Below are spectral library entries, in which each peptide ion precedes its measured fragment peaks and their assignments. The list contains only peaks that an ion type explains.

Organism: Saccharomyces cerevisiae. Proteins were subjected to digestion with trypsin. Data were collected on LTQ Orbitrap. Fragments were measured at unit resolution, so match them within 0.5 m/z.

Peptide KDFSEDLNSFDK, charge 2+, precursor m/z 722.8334
714.10 100% = precursor-H2O++
1316.59 72% = y11
1201.52 36% = y10
1298.58 35% = b11
1054.51 26% = y9
838.50 22% = y7
1317.60 16% = y11 isotope
967.49 14% = y8
1183.58 13% = b10
607.33 12% = b5
1202.51 10% = y10 isotope
610.41 10% = y5
373.24 10% = b3-H2O
391.15 10% = b3
1036.44 9% = b9
226.21 8% = b2-H2O
1055.54 7% = y9 isotope
262.27 7% = y2
460.35 7% = b4-H2O
496.40 6% = y4
479.17 6% = y4-NH3
932.39 6% = b8-NH3
593.33 6% = y5-NH3
Estimated probability: 0.99

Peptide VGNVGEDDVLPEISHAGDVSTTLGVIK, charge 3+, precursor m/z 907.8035
1176.91 100% = y23++
862.73 50% = y17++
959.93 36% = y19-H2O++ or y19-NH3++
1083.91 24% = y21++
874.85 18% = y26+++
1148.37 13% = y22++
1026.30 13% = y20++
968.76 10% = y19++
731.22 9% = y7
1226.09 8% = y24++
818.38 7% = y8
693.21 4% = y14++
1311.61 4% = y26++
801.41 3% = y8-NH3
998.57 3% = b10
1089.65 3% = y11
732.33 3% = y7 isotope
885.53 3% = b9
539.34 3% = b6-NH3
1160.50 3% = y12
1723.93 3% = y17
Estimated probability: 0.98